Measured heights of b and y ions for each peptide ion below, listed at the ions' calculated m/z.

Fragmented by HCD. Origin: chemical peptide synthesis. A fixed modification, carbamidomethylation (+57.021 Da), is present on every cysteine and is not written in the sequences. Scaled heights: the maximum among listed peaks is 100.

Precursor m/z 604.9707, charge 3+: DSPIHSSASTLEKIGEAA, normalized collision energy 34
161.09|86 [y2]
203.07|51 [b2]
290.13|4 [y3]
300.12|5 [b3]
347.16|5 [y4]
398.19|4 [b8^2]
413.20|5 [b4]
415.73|17 [y8^2]
460.24|22 [y5]
550.26|27 [b5]
588.34|47 [y6]
632.33|5 [y13^2]
637.29|18 [b6]
700.85|6 [y14^2]
717.38|100 [y7]
724.33|14 [b7]
762.39|9 [b15^2]
795.36|29 [b8]
805.92|6 [y16^2]
830.46|33 [y8]
882.40|14 [b9]
931.51|7 [y9]
983.44|12 [b10]
1225.57|9 [b12]

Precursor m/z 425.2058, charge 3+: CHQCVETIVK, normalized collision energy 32
147.11|67 [y1]
213.58|11 [b3^2]
230.66|1 [y4^2]
246.18|95 [y2]
293.60|19 [b4^2]
298.10|100 [b2]
343.13|1 [b5^2]
359.27|19 [y3]
424.73|1 [y7^2]
426.16|84 [b3]
460.31|59 [y4]
586.19|97 [b4]
589.36|68 [y5]
685.25|15 [b5]
688.42|7 [y6]
814.30|4 [b6]
915.34|2 [b7]

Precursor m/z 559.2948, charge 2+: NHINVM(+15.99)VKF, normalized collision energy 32
166.09|8 [y1]
252.11|100 [b2]
289.66|2 [b5^2]
294.18|42 [y2]
363.17|10 [b6^2]
365.19|37 [b3]
393.25|8 [y3]
476.76|3 [b8^2]
479.24|18 [b4]
502.27|18 [y8^2]
540.29|9 [y4]
578.30|41 [b5]
725.34|48 [b6]
753.40|24 [y6]
824.41|31 [b7]
866.48|33 [y7]
952.50|1 [b8]

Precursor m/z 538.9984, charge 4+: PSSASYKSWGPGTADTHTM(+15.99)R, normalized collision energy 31
175.12|11 [y1]
185.09|54 [b2]
272.12|14 [b3]
280.63|18 [y4^2]
322.15|23 [y2]
331.16|100 [y5^2]
343.16|11 [b4]
368.17|16 [y10^3]
388.67|4 [y6^2]
404.70|10 [b8^2]
423.20|36 [y3]
424.19|20 [y7^2]
430.19|11 [b5]
474.71|12 [y8^2]
497.74|6 [b9^2]
503.22|15 [y9^2]
520.91|14 [y14^3]
526.25|7 [b10^2]
551.75|84 [y10^2]
560.26|25 [y4]
580.26|100 [y11^2]
593.26|12 [b6]
604.28|14 [y16^3]
627.96|29 [y17^3]
656.97|62 [y18^3]
660.29|8 [b19^3]
661.31|20 [y5]
673.30|26 [y12^2]
685.98|88 [y19^3]
716.82|30 [y13^2]
721.35|13 [b7]
746.84|23 [b15^2]
776.34|25 [y6]
780.86|19 [y14^2]
847.37|15 [y7]
905.91|12 [y16^2]
941.43|9 [y17^2]
1005.44|8 [y9]

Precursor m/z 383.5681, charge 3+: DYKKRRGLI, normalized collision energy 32
132.10|5 [y1]
245.19|1 [y2]
307.71|2 [y5^2]
371.76|36 [y6^2]
435.80|100 [y7^2]
458.31|1 [y4]
517.34|34 [y8^2]

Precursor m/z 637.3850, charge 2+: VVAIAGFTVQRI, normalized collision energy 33
132.10|3 [y1]
199.14|100 [b2]
270.18|99 [b3]
288.20|7 [y2]
383.27|10 [b4]
416.26|9 [y3]
515.33|8 [y4]
616.38|17 [y5]
763.45|10 [y6]
820.47|52 [y7]
891.50|63 [y8]
1004.59|10 [y9]
1075.63|17 [y10]

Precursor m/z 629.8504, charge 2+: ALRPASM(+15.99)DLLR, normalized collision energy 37
175.12|90 [y1]
185.13|16 [b2]
288.20|5 [y2]
341.23|68 [b3]
401.29|100 [y3]
429.71|7 [b8^2]
459.74|8 [y8^2]
509.32|2 [b5]
516.31|10 [y4]
596.35|5 [b6]
743.39|2 [b7]
750.38|2 [y6]
858.41|30 [b8]
918.47|23 [y8]
971.50|10 [b9]
1084.58|7 [b10]

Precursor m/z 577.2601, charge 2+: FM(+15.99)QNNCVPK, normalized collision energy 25
147.11|4 [y1]
244.17|100 [y2]
295.11|32 [b2]
343.23|6 [y3]
423.17|7 [b3]
430.21|3 [y7^2]
503.26|5 [y4]
503.73|30 [y8^2]
537.21|3 [b4]
617.31|8 [y5]
651.26|4 [b5]
731.35|17 [y6]
811.29|4 [b6]
859.41|61 [y7]
910.35|14 [b7]
1006.44|3 [y8]

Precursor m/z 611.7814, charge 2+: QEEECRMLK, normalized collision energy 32
147.11|100 [y1]
258.11|10 [b2]
260.20|35 [y2]
354.19|10 [y5^2]
418.71|12 [y6^2]
482.19|11 [b7^2]
483.23|12 [y7^2]
538.73|37 [b8^2]
547.75|15 [y8^2]
707.37|32 [y5]
836.41|25 [y6]
965.45|46 [y7]
1076.45|17 [b8]
1094.50|16 [y8]

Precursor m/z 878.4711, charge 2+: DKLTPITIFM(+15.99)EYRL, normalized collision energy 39
132.10|13 [y1]
244.13|100 [b2]
288.20|14 [y2]
357.21|90 [b3]
451.27|70 [y3]
458.26|52 [b4]
580.31|17 [y4]
727.34|5 [y5]
874.41|19 [y6]
987.50|15 [y7]
1088.54|27 [y8]
1298.68|34 [y10]
1399.73|6 [y11]